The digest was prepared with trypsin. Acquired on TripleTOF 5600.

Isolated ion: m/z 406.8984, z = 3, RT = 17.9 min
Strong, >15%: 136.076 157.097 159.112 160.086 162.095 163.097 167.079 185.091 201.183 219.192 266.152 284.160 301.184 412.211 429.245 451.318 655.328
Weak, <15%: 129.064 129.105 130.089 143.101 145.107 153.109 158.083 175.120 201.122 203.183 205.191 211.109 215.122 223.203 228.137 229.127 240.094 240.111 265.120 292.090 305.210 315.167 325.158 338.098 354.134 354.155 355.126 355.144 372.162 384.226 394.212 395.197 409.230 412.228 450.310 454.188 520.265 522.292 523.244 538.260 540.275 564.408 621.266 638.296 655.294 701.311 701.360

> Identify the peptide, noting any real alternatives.
[Acetyl]-AAVQGAEVK[iTRAQ8plex]
ID confidence: 95%

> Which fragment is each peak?
157.10 -> a2, 167.08 -> b2-H2O, 185.09 -> b2, 266.15 -> b3-H2O, 284.16 -> b3, 305.21 -> cleaved tag, 394.21 -> b4-H2O, 395.20 -> b4-NH3, 412.21 -> b4, 451.32 -> y1, 523.24 -> b6-NH3, 540.28 -> b6

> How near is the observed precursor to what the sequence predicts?
Computed m/z 406.9047, giving -15.5 ppm error.

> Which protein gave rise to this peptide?
Lysine--tRNA ligase (KARS1, A0ABI7WAA2), residues 2 to 10.

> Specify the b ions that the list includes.
b2, b3, b4 and b6.

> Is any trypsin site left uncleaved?
No site was missed.